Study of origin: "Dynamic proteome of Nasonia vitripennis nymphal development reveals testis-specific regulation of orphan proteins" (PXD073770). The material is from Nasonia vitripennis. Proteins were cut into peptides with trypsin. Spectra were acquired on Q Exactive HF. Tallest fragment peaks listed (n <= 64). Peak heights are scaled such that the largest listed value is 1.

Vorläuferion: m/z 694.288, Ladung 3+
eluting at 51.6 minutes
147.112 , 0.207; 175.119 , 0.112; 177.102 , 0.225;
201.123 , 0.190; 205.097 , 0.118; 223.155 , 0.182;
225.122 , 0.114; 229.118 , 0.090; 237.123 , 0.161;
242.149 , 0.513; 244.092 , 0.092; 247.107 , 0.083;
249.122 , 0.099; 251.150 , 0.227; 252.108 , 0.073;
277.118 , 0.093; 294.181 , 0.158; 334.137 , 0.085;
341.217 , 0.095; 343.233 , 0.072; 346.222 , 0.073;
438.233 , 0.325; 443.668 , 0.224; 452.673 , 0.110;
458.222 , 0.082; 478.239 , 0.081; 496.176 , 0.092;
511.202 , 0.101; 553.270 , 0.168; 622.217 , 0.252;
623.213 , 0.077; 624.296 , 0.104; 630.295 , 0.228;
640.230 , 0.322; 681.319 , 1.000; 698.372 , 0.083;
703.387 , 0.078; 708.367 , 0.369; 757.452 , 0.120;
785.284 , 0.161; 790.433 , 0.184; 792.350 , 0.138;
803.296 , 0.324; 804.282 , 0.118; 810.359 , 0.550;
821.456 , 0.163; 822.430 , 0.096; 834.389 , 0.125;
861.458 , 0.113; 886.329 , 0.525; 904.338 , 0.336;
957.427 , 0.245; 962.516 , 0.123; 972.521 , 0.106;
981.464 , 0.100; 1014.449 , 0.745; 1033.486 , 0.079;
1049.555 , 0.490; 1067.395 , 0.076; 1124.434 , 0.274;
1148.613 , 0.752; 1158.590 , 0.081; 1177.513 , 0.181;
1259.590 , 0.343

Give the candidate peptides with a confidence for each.
HNEDGSYTYGFEGADGSFK (0.99)

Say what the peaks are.
mz,ion
681.319,y7+
1014.449,y10+
810.359,y8+
886.329,b8-H2O+
904.338,b8+
438.233,y4+
803.296,b7+
640.230,b6+
622.217,b6-H2O+
957.427,y9+
177.102,int GF-CO
443.668,b8-H2O++
147.112,y1+
1177.513,y11+
785.284,b7-H2O+
294.181,y2+
792.350,y8-H2O+
205.097,int GF
452.673,b8++
624.296,y6+
249.122,int FE-CO
277.118,int FE
244.092,int NE
496.176,b4+
334.137,int GFE
1067.395,b9+
252.108,b2+

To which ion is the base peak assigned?
Assignment for m/z 681.319: y7+, i.e. the last 7 residues (GADGSFK), charge 1+.